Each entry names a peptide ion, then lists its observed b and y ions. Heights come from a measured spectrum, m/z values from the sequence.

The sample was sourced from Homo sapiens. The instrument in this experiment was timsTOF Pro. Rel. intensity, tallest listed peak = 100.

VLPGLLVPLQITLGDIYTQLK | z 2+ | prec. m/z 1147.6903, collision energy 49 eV
> (480.318,54) "b5"
> (692.471,86) "b7"
> (765.451,60) "y6"
> (880.477,83) "y7"
> (1264.715,100) "y11"

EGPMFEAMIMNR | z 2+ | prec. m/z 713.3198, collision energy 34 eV
> (289.162,38) "y2"
> (415.165,57) "b4"
> (420.202,35) "y3"
> (533.286,59) "y4"
> (562.233,6) "b5"
> (664.327,66) "y5"
> (691.276,29) "b6"
> (735.364,82) "y6"
> (762.313,15) "b7"
> (864.407,100) "y7"
> (1011.475,34) "y8"
> (1142.516,26) "y9"

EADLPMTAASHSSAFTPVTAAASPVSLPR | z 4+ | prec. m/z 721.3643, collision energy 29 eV
> (429.198,54) "b4"
> (826.478,86) "y8"
> (857.891,92) "b17^2"
> (993.467,100) "b20^2"
> (1113.579,92) "y23^2"

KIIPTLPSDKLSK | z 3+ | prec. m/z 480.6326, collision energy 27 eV
> (234.145,34) "y2"
> (339.195,43) "y6^2"
> (347.229,25) "y3"
> (355.270,36) "b3"
> (387.721,56) "y7^2"
> (452.323,30) "b4"
> (475.324,21) "y4"
> (543.314,31) "y10^2"
> (553.371,48) "b5"
> (590.351,25) "y5"
> (647.392,22) "b12^2"
> (666.455,25) "b6"
> (677.383,25) "y6"
> (774.436,100) "y7"
> (887.520,9) "y8"
> (1085.620,8) "y10"

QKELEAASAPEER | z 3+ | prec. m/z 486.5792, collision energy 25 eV
> (304.162,54) "y2"
> (385.706,87) "b7^2"
> (433.204,47) "y3"
> (530.257,59) "y4"
> (601.288,100) "y11^2"
> (601.294,43) "y5"
> (688.326,21) "y6"
> (699.367,53) "b6"
> (759.363,66) "y7"
> (770.404,48) "b7"
> (830.400,58) "y8"
> (857.436,44) "b8"

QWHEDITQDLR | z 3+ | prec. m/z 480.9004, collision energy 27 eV
> (288.203,33) "y2"
> (403.230,48) "y3"
> (452.204,72) "b3"
> (531.289,100) "y4"
> (632.336,56) "y5"
> (696.274,31) "b5"
> (809.358,72) "b6"
> (989.490,63) "y8"

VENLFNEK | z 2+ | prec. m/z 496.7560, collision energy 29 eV
> (229.118,94) "b2"
> (343.161,79) "b3"
> (390.198,80) "y3"
> (537.267,100) "y4"
> (650.351,90) "y5"
> (764.394,86) "y6"
> (846.399,60) "b7"
> (893.436,75) "y7"